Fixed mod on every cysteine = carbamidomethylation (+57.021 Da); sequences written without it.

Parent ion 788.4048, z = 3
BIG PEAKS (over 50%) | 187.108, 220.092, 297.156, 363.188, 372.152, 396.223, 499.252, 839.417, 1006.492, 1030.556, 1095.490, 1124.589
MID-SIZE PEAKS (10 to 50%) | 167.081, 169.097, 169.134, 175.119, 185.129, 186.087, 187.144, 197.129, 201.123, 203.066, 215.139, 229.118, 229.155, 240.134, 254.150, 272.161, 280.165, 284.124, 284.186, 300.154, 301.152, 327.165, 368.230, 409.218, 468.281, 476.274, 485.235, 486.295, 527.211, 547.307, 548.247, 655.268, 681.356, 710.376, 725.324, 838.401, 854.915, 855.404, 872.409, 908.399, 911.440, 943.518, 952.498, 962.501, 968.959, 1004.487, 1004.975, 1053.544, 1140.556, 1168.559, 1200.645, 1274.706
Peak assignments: 363.19 y3 +SEK; 476.27 y4 +I; 547.31 y5 +A; 710.38 y6 +Y; 839.42 y7 +E; 952.50 y8 +L; 1053.54 y9 +T; 1124.59 y10 +A; 855.40 y16 2+; 185.13 b2 +LA; 272.16 b3 +S; 486.30 b5 +LT; 1140.56 b12; 254.15 b3-H2O; 468.28 b5-H2O; 284.12 int PAD; 372.15 int GGEQ; 527.21 int PADGGE
Matches:
#1 LASLTPADGGEQVATLEYAISEK 99%
Modifications: none
Formula: C103H167N25O38
Calculated monoisotopic mass: 2362.1904 Da
Precursor mass error: +0.9 ppm
Backbone bonds with an ion: 13 of 22
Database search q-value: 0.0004
Neutral mass: 2362.193 Da
Order not shown by the fragments: L1-A2, L4-T5, P6-A7, D8-Q12, S21-K23

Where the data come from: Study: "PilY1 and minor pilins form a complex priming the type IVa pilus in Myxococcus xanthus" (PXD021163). Origin (species): Myxococcus xanthus DK 1622. Protease: trypsin. The measurements were made on Q Exactive.